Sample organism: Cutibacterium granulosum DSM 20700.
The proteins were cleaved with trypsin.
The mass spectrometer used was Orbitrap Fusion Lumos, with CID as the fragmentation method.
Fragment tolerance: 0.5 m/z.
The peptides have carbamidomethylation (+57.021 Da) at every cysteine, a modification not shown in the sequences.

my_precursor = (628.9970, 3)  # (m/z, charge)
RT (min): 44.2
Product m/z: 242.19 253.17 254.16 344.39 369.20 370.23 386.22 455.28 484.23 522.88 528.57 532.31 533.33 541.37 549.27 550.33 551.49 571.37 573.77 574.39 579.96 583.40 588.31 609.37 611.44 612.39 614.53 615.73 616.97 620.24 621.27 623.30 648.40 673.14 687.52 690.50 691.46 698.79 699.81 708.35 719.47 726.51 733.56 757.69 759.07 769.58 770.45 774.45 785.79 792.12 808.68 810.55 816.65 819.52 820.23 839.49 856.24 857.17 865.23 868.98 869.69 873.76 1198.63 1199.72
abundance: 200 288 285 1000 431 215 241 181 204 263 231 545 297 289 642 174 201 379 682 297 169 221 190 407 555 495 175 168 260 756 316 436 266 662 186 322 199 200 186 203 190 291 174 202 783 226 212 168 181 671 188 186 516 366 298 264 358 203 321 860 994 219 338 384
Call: RPDGDNALLMDVSGLRR
P(correct): 0.99
Could also be: none
Mods: none
Mass error: +3.0 ppm
Backbone bonds with an ion: 9 of 16
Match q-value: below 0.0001
Species: Cutibacterium granulosum
Residues whose order the peaks leave open: G4-D5, N6-A7, L9-D11, S13-R16
Identified fragments: y6²⁺ = 344.39 | b3 = 369.20 | y4-NH3 = 484.23 | b5 = 541.37 | y5 = 588.31 | p-H2O³⁺ = 623.30 | y12²⁺ = 673.14 | y6 = 687.52 | b7-H2O = 708.35 | b7 = 726.51 | y14²⁺ = 759.07 | y15²⁺ = 816.65 | b8 = 839.49 | b16²⁺ = 856.24 | y16²⁺ = 865.23 | b11 = 1198.63